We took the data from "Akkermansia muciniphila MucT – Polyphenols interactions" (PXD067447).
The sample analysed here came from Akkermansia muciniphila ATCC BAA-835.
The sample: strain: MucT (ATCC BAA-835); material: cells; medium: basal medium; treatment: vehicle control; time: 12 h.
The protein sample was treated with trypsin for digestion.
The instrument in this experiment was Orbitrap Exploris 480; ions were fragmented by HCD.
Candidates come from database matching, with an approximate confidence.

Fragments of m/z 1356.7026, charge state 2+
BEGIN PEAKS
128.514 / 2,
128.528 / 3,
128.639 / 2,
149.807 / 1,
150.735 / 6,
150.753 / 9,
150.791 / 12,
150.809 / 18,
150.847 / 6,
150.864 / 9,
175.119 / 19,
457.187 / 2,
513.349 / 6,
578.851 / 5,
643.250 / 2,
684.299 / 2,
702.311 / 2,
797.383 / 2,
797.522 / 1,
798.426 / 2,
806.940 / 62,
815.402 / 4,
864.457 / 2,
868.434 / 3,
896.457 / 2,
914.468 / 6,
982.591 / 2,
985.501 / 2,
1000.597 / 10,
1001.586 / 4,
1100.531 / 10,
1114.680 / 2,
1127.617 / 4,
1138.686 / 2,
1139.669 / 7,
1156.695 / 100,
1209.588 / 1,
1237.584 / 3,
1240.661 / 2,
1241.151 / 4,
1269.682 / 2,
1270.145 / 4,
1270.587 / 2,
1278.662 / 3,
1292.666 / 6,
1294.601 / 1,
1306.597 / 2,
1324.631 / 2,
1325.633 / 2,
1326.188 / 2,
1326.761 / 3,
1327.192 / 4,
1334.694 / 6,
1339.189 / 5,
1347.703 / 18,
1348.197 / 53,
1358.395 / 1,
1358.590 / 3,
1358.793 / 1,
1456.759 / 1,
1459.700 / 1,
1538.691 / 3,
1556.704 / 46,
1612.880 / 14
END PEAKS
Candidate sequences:
1. MTPEATALVADHGFDPVYGARPLKR - 0.99
Error: +2.0 ppm
Explained intensity: 71%
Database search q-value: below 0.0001
Source protein: Chaperone protein ClpB (clpB, B2UQD4)
Neutral mass: 2711.391 Da
Order taken from the database: M1-T2, P3-E4, A5-A7, F14-D15, P16-Y18, G19-R21, P22-K24
Identified fragments: y10 (1156.695), y14^2+ (806.940), parent-17^2+ (1348.197), b15 (1556.704), y1 (175.119), parent-18^2+ (1347.703), y14 (1612.880), b11 (1100.531), y10-17 (1139.669), y4 (513.349), b9 (914.468), y21^2+ (1127.617), b8 (815.402), b12 (1237.584), b15-18 (1538.691), b7-18 (684.299), b7 (702.311), b9-18 (896.457), y23^2+ (1240.661), b10 (985.501), y14-17^2+ (798.426), b8-18 (797.383), y15^2+ (864.457), b13 (1294.601), y7 (797.522), a12 (1209.588)